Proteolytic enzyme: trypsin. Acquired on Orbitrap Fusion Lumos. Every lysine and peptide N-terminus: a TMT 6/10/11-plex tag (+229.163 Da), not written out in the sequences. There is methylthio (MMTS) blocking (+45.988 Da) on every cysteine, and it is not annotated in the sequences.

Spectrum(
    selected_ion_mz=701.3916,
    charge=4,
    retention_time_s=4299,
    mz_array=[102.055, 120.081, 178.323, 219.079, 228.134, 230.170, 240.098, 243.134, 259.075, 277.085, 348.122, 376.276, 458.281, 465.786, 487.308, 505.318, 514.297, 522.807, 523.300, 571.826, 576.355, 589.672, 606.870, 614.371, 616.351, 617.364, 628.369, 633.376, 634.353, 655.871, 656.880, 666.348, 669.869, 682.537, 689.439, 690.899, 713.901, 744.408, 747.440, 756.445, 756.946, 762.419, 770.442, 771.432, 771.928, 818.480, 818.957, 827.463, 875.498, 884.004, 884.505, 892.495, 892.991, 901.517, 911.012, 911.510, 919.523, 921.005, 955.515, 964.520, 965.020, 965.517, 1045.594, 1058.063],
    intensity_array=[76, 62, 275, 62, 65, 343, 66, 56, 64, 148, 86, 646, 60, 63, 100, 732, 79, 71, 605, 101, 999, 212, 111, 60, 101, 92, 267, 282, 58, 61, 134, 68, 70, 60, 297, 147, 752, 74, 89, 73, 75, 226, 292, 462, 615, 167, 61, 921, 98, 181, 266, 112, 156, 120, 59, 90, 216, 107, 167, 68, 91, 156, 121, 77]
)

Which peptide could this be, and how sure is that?
* LN[Deamidated]KDDPIGNINLAM[Oxidation]EIAEK - firm

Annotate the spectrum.
376.276: y1 | 505.318: y2 | 576.355: y3 | 689.439: y4 | 818.480: y5 | 965.517: y6 | 458.281: b2 | 465.786: b4++ | 1045.594: b5 | 523.300: b5++ | 571.826: b6++ | 628.369: b7++ | 656.880: b8++ | 713.901: b9++ | 770.442: b10++ | 827.463: b11++ | 884.004: b12++ | 919.523: b13++ | 487.308: y2-H2O | 901.517: y6-CH4SO | 514.297: b5-H2O++ | 818.957: b11-NH3++ | 875.498: b12-NH3++ | 911.012: b13-NH3++ | 219.079: int AM[Oxidation] | 228.134: int NI | 243.134: int EI | 259.075: int M[Oxidation]E-H2O | 277.085: int M[Oxidation]E | 348.122: int AM[Oxidation]E | 102.055: immonium E | 230.170: intact tag | 884.505: b12++ 13C | 911.510: b13-NH3++ 13C

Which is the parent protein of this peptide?
Alpha-actinin-2 (Actn2, Q9JI91), residues 203 to 221.

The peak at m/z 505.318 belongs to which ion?
The peak at m/z 505.318 belongs to y2, i.e. the last 2 residues (EK), charge 1+.

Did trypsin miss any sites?
1, on the C-terminal side of K3.